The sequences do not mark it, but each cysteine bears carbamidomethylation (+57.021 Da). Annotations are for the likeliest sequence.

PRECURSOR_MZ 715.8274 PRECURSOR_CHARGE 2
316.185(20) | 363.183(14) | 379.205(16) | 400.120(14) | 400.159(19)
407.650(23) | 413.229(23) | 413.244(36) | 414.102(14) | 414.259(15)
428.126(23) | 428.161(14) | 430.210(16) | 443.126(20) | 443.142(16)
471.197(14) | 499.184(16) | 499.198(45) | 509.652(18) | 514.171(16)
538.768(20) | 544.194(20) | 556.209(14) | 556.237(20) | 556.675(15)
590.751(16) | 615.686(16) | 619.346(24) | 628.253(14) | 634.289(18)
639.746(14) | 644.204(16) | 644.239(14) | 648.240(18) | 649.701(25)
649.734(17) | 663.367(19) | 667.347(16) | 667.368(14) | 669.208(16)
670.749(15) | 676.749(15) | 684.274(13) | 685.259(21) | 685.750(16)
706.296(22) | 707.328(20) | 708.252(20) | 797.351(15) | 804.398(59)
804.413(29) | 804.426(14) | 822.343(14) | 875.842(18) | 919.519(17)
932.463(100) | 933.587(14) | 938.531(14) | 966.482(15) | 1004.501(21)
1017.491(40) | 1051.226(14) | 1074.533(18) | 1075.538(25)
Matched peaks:
400.16: a3
428.16: b3
430.21: int GLCV
471.20: a4
499.20: b4
556.21: b5
634.29: y5
684.27: b7
707.33: parent-NH3^2+
797.35: b8
804.40: y7
932.46: y9
1074.53: y11
Candidate peptides:
1. LY(ph)AAGAGLCVAER (prob. 99%)
Elemental formula: C58H96N17O21PS
Monoisotopic mass: 1429.6425 Da
Error: -1.6 ppm
Matched intensity: 28%
Cleavages seen: 7 of 12
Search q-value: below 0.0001

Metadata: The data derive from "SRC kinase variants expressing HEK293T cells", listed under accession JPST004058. Taxonomy: Homo sapiens. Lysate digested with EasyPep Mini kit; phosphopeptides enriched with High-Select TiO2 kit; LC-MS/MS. The protease used was trypsin.